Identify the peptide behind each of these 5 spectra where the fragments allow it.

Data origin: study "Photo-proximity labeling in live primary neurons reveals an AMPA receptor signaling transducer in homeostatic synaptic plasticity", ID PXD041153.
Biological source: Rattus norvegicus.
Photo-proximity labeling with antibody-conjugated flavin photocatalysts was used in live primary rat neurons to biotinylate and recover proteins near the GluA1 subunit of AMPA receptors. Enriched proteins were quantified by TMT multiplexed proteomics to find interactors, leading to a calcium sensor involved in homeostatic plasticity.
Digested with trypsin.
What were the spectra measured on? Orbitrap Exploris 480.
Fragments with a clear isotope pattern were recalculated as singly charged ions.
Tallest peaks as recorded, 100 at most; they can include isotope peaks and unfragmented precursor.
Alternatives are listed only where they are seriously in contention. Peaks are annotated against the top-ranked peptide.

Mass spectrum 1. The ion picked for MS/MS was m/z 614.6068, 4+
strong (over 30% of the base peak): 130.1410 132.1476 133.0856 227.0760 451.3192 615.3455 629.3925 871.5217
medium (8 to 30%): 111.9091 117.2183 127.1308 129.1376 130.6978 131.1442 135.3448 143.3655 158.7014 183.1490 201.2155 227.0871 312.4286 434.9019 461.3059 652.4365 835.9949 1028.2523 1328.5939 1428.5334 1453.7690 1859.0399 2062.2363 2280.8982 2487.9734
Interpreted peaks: no assignments
Top candidate: no reliable match

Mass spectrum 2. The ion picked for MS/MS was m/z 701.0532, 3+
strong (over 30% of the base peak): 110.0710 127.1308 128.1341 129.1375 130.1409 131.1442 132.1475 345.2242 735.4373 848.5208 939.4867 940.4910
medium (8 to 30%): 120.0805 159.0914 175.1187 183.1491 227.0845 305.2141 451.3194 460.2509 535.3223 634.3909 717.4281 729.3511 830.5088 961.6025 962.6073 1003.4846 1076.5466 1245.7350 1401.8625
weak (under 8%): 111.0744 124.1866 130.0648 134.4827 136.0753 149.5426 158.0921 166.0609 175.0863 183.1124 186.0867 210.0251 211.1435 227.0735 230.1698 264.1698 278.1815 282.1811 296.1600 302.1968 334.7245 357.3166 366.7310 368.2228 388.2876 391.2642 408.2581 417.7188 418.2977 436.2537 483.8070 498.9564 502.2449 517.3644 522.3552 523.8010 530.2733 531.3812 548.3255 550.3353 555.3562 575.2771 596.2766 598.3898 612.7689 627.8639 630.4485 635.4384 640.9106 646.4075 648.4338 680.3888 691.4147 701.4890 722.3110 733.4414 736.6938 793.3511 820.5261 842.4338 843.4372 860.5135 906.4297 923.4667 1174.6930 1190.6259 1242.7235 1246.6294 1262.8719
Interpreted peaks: no assignments
Top candidate: not identified

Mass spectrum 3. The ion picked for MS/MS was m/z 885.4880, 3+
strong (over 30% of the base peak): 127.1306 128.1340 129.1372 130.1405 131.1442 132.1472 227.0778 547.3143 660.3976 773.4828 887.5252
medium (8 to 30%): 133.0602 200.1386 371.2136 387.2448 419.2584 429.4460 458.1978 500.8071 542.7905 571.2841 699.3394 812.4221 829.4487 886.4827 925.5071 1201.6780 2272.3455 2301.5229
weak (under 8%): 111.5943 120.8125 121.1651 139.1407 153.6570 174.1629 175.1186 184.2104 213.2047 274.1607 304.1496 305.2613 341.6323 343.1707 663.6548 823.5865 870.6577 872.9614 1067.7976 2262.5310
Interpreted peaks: no assignments
Top candidate: no reliable match

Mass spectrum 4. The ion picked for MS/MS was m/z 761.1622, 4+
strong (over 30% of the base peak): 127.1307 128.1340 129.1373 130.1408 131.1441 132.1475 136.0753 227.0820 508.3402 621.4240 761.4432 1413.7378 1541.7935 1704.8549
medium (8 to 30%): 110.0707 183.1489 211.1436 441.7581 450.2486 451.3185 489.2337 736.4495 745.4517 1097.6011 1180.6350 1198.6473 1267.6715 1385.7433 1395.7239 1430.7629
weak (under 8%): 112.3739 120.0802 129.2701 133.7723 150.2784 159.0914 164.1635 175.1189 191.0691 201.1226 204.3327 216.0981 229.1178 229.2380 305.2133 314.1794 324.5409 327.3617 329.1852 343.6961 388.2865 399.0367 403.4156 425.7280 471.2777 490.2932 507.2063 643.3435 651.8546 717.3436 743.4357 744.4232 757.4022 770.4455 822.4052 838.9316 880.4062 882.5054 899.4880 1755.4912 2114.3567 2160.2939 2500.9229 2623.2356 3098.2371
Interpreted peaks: no assignments
Top candidate: no confident match

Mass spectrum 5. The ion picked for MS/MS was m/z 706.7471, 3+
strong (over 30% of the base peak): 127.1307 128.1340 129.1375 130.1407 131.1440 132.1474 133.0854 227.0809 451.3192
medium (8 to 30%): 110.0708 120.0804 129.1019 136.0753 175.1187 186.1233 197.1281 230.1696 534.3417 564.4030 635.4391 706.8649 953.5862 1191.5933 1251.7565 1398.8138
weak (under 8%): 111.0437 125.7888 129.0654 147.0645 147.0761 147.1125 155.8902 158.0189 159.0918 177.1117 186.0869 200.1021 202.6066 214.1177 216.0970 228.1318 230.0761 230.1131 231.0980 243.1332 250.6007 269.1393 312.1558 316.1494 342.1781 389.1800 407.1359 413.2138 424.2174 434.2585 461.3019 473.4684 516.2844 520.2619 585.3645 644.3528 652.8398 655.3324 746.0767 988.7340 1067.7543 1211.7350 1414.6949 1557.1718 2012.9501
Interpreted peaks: no assignments
Top candidate: unassigned